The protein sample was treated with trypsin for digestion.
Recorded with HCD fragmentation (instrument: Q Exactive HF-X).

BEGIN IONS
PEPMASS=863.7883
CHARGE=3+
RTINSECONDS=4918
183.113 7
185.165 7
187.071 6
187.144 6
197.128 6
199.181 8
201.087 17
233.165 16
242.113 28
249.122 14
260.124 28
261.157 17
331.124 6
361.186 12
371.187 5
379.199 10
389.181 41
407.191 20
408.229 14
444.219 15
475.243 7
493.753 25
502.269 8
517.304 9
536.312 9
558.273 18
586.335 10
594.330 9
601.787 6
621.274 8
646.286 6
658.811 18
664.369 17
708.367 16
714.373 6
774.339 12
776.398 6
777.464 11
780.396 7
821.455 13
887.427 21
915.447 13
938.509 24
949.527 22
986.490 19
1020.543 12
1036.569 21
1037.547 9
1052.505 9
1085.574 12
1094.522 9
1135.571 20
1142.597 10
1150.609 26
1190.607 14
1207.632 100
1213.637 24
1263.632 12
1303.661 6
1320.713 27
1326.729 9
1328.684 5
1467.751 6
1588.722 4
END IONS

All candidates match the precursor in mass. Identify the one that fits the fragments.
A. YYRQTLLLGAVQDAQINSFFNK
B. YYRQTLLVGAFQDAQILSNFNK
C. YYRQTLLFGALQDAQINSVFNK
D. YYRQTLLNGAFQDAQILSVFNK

The peptide is YYRQTLLFGALQDAQINSVFNK (C). Number of matched b and y ions: 4 for A, 4 for B, 14 for C and 5 for D.

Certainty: high, 99%
Marked peaks:
- 1213.637: b10
- 938.509: b7
- 949.527: y8
- 1135.571: y10
- 261.157: y2
- 708.367: y6
- 408.229: y3
- 821.455: y7
- 1263.632: y11
- 361.186: int VFN
- 1020.543: y9
- 1085.574: b8
- 1142.597: b9
- 1326.729: b11
- 594.330: y5
- 502.269: y9-NH3^2+
- 776.398: b13-H2O^2+